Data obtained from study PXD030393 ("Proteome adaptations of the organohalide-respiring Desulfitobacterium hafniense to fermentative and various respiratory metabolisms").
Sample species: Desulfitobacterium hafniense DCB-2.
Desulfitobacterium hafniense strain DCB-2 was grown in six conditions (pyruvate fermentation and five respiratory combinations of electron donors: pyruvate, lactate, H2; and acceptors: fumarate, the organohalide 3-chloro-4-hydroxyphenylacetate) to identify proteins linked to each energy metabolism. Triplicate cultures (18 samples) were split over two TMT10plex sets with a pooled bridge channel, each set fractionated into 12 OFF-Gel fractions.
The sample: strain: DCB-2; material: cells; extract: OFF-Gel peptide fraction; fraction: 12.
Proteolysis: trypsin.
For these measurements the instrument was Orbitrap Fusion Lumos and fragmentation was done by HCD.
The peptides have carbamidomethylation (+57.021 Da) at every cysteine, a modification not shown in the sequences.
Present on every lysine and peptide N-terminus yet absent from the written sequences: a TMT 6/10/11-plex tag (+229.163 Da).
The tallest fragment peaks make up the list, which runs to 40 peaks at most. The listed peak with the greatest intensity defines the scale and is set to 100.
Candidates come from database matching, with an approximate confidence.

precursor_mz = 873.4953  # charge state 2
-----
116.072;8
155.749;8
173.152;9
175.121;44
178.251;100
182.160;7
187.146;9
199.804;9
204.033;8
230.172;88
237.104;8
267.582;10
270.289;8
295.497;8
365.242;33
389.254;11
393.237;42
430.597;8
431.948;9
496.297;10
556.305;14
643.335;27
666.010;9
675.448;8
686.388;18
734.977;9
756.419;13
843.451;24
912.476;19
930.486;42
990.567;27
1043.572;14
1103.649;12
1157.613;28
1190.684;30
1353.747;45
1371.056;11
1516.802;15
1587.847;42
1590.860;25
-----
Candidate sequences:
  YYSLSSINLSTLR, 0.99
Modified residues: only the fixed ones; Molecular formula: C76[13C]4H129N18[15N]O24; Theoretical neutral mass: 1744.9562 Da; Precursor mass error: +11.3 ppm; Matched intensity: 61%; Cleavages seen: 10 of 12; Residues the ladder does not order: L9-S10, T11-L12
What each peak is:
- 230.172: whole tag
- 1353.747: y12
- 175.121: y1
- 393.237: b1
- 930.486: b6
- 365.242: a1
- 1190.684: y11
- 1157.613: b8
- 643.335: b3
- 990.567: y9
- 843.451: b5
- 912.476: b6-H2O
- 686.388: y6-NH3
- 556.305: b2
- 1043.572: b7
- 756.419: b4
- 1103.649: y10
- 389.254: y3